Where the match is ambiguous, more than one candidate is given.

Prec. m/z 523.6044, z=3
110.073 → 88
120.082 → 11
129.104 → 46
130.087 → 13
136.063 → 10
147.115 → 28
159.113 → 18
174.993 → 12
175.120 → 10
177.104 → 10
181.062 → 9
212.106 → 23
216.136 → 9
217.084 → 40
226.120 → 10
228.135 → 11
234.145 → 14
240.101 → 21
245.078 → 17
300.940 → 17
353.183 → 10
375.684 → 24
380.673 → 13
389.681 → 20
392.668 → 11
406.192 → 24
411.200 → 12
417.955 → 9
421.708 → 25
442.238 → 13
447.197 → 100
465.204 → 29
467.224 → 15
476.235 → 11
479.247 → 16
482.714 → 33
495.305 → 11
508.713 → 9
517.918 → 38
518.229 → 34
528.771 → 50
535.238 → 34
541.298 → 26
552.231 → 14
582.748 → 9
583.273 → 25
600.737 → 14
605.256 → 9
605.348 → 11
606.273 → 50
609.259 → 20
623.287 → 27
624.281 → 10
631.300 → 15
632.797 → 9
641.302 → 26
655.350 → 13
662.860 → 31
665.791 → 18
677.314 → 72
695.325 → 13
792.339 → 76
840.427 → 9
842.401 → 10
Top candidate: DEDKLQNAHNVASK
Reliability: 90%
PTMs: none; Molecular formula: C64H105N21O25; Theoretical neutral mass: 1567.7590 Da; Precursor error: +20.6 ppm; Matched intensity: 31%; Cleavages seen: 9 of 13; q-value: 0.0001
Annotated peaks:
110.07	Imm-H
129.10	y1-H2O
130.09	y1-NH3
147.12	y1
216.14	y2-H2O
217.08	a2
234.15	y2
245.08	b2
442.24	y12³⁺
476.24	y9-NH3²⁺
517.92	precursor-NH3³⁺
541.30	y10²⁺
583.27	b10²⁺
605.35	y11²⁺
624.28	b11-NH3²⁺
632.80	b11²⁺
655.35	y6
662.86	y12²⁺
840.43	y8

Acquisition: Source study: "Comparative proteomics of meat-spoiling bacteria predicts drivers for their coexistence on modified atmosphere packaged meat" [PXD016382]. Sample details: material: bacterial cells; medium: meat simulation medium; time: exponential growth phase. Digestion protease: trypsin. Fragmentation by HCD; spectra measured on Q Exactive HF-X.